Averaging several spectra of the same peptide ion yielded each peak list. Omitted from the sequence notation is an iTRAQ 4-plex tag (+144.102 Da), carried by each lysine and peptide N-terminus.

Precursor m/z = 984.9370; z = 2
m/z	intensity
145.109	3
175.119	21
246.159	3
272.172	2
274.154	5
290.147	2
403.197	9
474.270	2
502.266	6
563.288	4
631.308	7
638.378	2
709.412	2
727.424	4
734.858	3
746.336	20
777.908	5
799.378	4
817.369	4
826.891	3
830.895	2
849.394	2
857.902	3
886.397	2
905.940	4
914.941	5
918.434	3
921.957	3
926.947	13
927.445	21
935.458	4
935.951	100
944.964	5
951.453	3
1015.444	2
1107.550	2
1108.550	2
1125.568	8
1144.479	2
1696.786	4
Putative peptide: EEVEDAS(ph)EEAPLRDR, probability 99%
Chemical formula: C74[13C]3H126N22[15N]O35P
Matched intensity: 71%
Order taken from the database: S7-E9, A10-R13
Assigned peaks: {"145.109": "cleaved tag", "175.119": "y1", "246.159": "a1", "274.154": "b1", "290.147": "y2", "403.197": "b2", "474.270": "a3", "502.266": "b3", "563.288": "y10-H3PO4 2+", "631.308": "b4", "638.378": "y5-H2O", "709.412": "y6-H2O", "727.424": "y6", "734.858": "y13-H3PO4 2+", "746.336": "b5", "817.369": "b6", "886.397": "b7-H3PO4", "935.951": "p-H3PO4 2+", "1015.444": "b8-H3PO4", "1125.568": "y10-H3PO4", "1144.479": "b9-H3PO4", "1696.786": "b14-H3PO4"}

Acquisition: The origin of the sample is Mus musculus. Precursors were fragmented using HCD.